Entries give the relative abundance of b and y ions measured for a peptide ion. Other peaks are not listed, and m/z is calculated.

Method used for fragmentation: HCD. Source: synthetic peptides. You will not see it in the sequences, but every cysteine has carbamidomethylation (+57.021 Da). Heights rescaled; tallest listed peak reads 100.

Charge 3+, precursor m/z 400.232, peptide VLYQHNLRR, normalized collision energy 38
175.119 (79)(y1) 213.160 (9)(b2) 279.677 (4)(y4^2+) 331.220 (3)(y2)
348.207 (37)(y5^2+) 412.236 (30)(y6^2+) 444.304 (6)(y3) 493.768 (100)(y7^2+)
550.310 (49)(y8^2+) 558.347 (12)(y4) 695.406 (15)(y5) 823.465 (4)(y6)

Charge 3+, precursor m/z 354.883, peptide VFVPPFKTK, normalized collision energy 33
147.113 (33)(y1) 247.144 (24)(b2) 248.160 (17)(y2) 310.692 (21)(y5^2+)
359.218 (53)(y6^2+) 376.255 (21)(y3) 523.324 (15)(y4) 620.377 (100)(y5)
717.429 (72)(y6)

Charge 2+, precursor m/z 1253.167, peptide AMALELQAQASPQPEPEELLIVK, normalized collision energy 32
147.113 (10)(y1) 203.085 (17)(b2) 246.181 (16)(y2) 274.122 (45)(b3)
359.265 (17)(y3) 387.206 (21)(b4) 472.349 (18)(y4) 516.249 (46)(b5)
585.433 (11)(y5) 629.333 (33)(b6) 696.393 (7)(y12^2+) 714.476 (11)(y6)
757.391 (25)(b7) 828.428 (34)(b8) 940.571 (57)(y8) 956.487 (18)(b9)
1027.524 (22)(b10) 1114.556 (8)(b11) 1166.667 (70)(y10) 1339.667 (4)(b13)
1391.778 (100)(y12) 1478.810 (47)(y13) 1549.847 (27)(y14) 1677.906 (9)(y15)
1748.943 (19)(y16) 1877.001 (4)(y17)

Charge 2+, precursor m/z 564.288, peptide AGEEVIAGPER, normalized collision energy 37
129.066 (16)(b2) 175.119 (17)(y1) 258.108 (23)(b3) 387.151 (23)(b4)
401.214 (8)(y3) 458.236 (68)(y4) 486.219 (9)(b5) 529.273 (90)(y5)
642.357 (100)(y6) 741.425 (40)(y7) 870.468 (21)(y8) 999.511 (3)(y9)
1056.532 (2)(y10)

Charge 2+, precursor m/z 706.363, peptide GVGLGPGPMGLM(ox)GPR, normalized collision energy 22
214.119 (9)(b3) 272.172 (2)(y2) 327.203 (14)(b4) 329.193 (5)(y3)
384.224 (20)(b5) 437.717 (3)(y8^2+) 476.229 (4)(y4) 481.277 (2)(b6)
514.754 (84)(y10^2+) 538.298 (5)(b7) 543.265 (100)(y11^2+) 589.313 (2)(y5)
599.807 (27)(y12^2+) 628.318 (57)(y13^2+) 646.334 (8)(y6) 677.852 (3)(y14^2+)
766.392 (3)(b9) 777.375 (1)(y7) 874.427 (14)(y8) 931.449 (5)(y9)
1028.502 (56)(y10) 1083.533 (3)(b12) 1085.523 (50)(y11) 1255.629 (2)(y13)

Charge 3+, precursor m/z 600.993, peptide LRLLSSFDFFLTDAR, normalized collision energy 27
175.119 (3)(y1) 246.156 (35)(y2) 288.161 (5)(y5^2+) 361.183 (15)(y3)
361.695 (7)(y6^2+) 435.229 (3)(y7^2+) 462.231 (72)(y4) 466.764 (14)(b8^2+)
496.361 (10)(b4) 540.298 (9)(b9^2+) 575.315 (100)(y5) 583.393 (7)(b5)
613.832 (6)(b10^2+) 670.425 (15)(b6) 722.383 (58)(y6) 817.493 (11)(b7)
869.452 (16)(y7) 932.520 (66)(b8) 984.479 (10)(y8) 1079.588 (49)(b9)
1226.657 (19)(b10)

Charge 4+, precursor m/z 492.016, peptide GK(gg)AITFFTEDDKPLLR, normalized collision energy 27
175.119 (5)(y1) 242.648 (1)(b4^2+) 249.674 (3)(y4^2+) 288.203 (2)(y2)
293.171 (4)(b5^2+) 300.167 (7)(b2) 313.721 (2)(y5^2+) 362.865 (3)(y9^3+)
366.706 (1)(b6^2+) 371.204 (21)(b3) 401.287 (2)(y3) 411.887 (5)(y10^3+)
428.748 (9)(y7^2+) 460.910 (3)(y11^3+) 493.269 (19)(y8^2+) 494.593 (1)(y12^3+)
498.340 (25)(y4) 543.793 (81)(y9^2+) 585.336 (18)(b5) 617.327 (100)(y10^2+)
626.435 (9)(y5) 690.862 (38)(y11^2+) 732.404 (25)(b6) 741.385 (35)(y12^2+)
797.927 (1)(y13^2+) 856.489 (9)(y7) 879.472 (2)(b7) 985.531 (6)(y8)
1086.579 (6)(y9) 1233.647 (2)(y10)

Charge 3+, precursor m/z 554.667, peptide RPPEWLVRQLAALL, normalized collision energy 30
132.102 (23)(y1) 245.186 (10)(y2) 581.828 (5)(b9^2+) 638.370 (7)(b10^2+)
673.888 (26)(b11^2+) 709.407 (100)(b12^2+) 753.446 (2)(y13^2+) 765.949 (56)(b13^2+)